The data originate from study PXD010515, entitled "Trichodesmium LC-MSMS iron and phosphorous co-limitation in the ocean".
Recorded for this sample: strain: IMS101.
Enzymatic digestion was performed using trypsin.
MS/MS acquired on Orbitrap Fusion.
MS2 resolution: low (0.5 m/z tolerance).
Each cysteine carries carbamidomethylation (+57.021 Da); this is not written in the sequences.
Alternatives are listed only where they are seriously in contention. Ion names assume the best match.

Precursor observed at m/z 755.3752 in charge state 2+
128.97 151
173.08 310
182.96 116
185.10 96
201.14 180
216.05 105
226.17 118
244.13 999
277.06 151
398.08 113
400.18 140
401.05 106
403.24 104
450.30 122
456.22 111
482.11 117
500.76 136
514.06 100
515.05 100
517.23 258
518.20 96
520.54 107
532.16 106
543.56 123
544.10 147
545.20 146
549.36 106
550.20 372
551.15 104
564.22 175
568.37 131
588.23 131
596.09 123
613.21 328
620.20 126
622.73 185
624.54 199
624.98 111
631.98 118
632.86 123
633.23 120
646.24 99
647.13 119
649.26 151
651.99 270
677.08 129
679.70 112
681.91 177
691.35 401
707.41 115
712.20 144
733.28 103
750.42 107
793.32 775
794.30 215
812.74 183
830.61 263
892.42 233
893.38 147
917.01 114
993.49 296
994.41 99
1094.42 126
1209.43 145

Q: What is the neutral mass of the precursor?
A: 1508.736 Da, obtained as 2 × (m/z − 1.00728).

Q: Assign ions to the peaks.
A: 244.13 = y2, 646.24 = y6, 793.32 = y7, 892.42 = y8, 1094.42 = y10, 201.14 = b2, 226.17 = y2-H2O, 173.08 = a2, 517.23 = y5 or b5, 993.49 = y9 or b9, 794.30 = y7 isotope, 893.38 = y8 isotope

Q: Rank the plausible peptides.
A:
#1 VTTNTTVFEGTDPK [99%]

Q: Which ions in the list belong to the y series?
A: y2, y6, y7, y8 and y10.

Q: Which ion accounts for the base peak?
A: mz=244.13; ion=y2; description=the last 2 residues (PK), charge 1+

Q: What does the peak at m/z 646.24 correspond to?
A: Identity of m/z 646.24: y6 - the last 6 residues (EGTDPK), charge 1+.

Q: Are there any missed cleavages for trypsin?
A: Count: 0.